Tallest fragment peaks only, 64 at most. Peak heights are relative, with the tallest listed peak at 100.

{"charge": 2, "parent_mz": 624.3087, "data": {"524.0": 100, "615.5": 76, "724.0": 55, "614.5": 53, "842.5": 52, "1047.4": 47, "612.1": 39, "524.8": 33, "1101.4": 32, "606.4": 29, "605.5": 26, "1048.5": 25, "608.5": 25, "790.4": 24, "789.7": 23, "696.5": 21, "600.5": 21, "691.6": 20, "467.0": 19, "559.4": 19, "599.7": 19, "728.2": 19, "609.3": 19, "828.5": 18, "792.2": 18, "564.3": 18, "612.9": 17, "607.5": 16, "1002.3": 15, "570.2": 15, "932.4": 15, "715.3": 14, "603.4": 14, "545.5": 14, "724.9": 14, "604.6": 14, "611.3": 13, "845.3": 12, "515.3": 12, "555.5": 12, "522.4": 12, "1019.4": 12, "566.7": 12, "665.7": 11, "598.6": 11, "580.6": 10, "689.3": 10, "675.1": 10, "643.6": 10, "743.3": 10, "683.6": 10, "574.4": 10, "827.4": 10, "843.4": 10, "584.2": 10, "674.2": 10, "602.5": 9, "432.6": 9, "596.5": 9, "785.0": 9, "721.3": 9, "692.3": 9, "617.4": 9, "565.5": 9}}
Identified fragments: 524.0 is y9^2; 559.4 is y5; 615.5 is parent-H2O^2; 689.3 is b6; 696.5 is y6; 845.3 is y7; 932.4 is y8; 1002.3 is b9; 1047.4 is y9; 1048.5 is y9 iso1; 1101.4 is b10
Top candidate: SIDSC[+45.9877]HSILVK (prob. 0.99)
Modified residues: methylthio (MMTS) blocking on C5; Share of listed intensity explained: 29%; Protein: Haloacid dehalogenase-like hydrolase domain-containing 5 (BEMITA_LOCUS2986, A0A9P0A0B6); Taxon: Bemisia tabaci; Order not fixed by the main ion series: S1-I2, S7-L9

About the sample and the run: The material is from Bemisia tabaci. Sample details: material: whole adult insects; medium: cotton seedlings. Proteins were cut into peptides with trypsin. Note that the instrument was LTQ Orbitrap Velos. Fragment masses are of low resolution, good to about 0.5 m/z.